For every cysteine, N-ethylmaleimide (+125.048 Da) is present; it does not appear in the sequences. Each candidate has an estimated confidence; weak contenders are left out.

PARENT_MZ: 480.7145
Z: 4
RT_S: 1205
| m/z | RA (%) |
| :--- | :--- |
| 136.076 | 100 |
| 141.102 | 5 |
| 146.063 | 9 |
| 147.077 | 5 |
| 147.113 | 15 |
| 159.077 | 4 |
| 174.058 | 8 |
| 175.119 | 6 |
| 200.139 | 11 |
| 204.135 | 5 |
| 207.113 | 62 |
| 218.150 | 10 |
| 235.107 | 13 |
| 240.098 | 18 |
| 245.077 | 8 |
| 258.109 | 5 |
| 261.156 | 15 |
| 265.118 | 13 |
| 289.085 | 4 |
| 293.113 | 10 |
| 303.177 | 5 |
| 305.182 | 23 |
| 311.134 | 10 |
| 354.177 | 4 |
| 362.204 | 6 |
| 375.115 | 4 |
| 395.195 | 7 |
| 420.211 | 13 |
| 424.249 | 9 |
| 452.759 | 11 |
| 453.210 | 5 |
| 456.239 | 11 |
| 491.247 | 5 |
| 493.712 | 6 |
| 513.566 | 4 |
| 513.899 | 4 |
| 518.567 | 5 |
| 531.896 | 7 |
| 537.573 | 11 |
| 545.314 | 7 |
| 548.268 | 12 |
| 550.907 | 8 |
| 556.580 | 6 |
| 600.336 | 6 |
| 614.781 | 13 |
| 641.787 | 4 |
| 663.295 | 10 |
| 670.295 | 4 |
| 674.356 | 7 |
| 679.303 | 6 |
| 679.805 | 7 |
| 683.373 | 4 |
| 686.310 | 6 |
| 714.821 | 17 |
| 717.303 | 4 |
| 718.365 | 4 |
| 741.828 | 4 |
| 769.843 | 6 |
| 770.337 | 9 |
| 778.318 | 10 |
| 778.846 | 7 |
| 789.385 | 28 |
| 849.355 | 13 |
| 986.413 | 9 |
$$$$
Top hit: AYEQAEK(gg)HADDGADSAK [99%]
Modifications: a diglycine remnant of ubiquitin on K7
Mass error: -0.2 ppm
Share of listed intensity explained: 63%
Bond coverage: 15 of 16
Protein: Plant Late Embryo Abundant (LEA) related (lea-1, H2FLL1)
Residues: 933-949
Observed mass: 1918.829 Da
Termini: one end was not made by the enzyme
Marked peaks: 147.113 -> y1 +K; 218.150 -> y2 +A; 305.182 -> y3 +S; 420.211 -> y4 +D; 491.247 -> y5 +A; 548.268 -> y6 +G; 663.295 -> y7 +D; 778.318 -> y8 +D; 849.355 -> y9 +A; 986.413 -> y10 +H; 493.712 -> y10++; 614.781 -> y11++ +K(gg); 679.303 -> y12++ +E; 714.821 -> y13++ +A; 778.846 -> y14++ +Q; 235.107 -> b2 +AY; 200.139 -> y2-H2O; 670.295 -> y12-H2O++; 769.843 -> y14-H2O++; 770.337 -> y14-NH3++; 207.113 -> a2; 159.077 -> SA internal; 240.098 -> EQ-H2O internal; 258.109 -> EQ internal; 265.118 -> YE-CO internal; 293.113 -> YE internal; 136.076 -> immonium Y; 679.805 -> y12++ 13C

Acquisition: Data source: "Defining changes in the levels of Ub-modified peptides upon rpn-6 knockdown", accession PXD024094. The sample was obtained from Caenorhabditis elegans. Recorded for this sample: material: whole worms; genotype: wild type; time: day 5 of adulthood; extract: diGly (K-ε-GG) peptide enrichment; treatment: rpn-6 RNAi. Proteins were subjected to digestion with trypsin. The spectra come from Q Exactive HF, and fragmentation was by HCD.